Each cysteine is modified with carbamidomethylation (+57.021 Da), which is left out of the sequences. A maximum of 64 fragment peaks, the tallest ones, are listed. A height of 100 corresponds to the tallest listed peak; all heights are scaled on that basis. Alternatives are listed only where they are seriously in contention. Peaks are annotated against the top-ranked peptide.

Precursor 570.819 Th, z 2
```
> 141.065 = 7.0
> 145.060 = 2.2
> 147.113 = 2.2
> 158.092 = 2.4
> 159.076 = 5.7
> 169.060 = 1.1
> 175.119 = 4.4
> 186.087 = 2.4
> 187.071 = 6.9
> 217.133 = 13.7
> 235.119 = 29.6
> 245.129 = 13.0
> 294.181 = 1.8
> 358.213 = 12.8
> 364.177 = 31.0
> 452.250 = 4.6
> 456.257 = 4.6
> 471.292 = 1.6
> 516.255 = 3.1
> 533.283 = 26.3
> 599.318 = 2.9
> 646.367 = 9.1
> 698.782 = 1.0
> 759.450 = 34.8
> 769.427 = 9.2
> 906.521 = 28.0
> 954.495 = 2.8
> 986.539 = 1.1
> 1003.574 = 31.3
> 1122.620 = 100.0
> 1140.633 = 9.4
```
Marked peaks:
175.12,y1
533.28,y5
646.37,y6
759.45,y7
906.52,y8
1003.57,y9
235.12,b2
158.09,y1-NH3
516.26,y5-NH3
986.54,y9-NH3
364.18,b3-H2O
1140.63,p
217.13,internal PF-CO
245.13,internal PF
358.21,internal PFL
Best candidate: HPFLLPFGGR
Chance of being right: 99%
Molecular formula: C56H81N15O11
Theoretical neutral mass: 1139.6240 Da
Bonds covered: 6 of 9
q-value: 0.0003
From protein: Serine/threonine-protein kinase spk-1 (spk-1, Q03563)
Protein positions: 901-910

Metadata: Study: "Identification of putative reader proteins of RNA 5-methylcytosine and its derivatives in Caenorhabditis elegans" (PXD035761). Material from Caenorhabditis elegans was analysed. Sample conditions: material: whole worm lysate, RNA bait pulldown; time: gravid adult; medium: NGM plates with E. coli HB101. Peptides were produced with trypsin as the protease. Instrument used: Q Exactive. Fragments with a clear isotope pattern were recalculated as singly charged ions.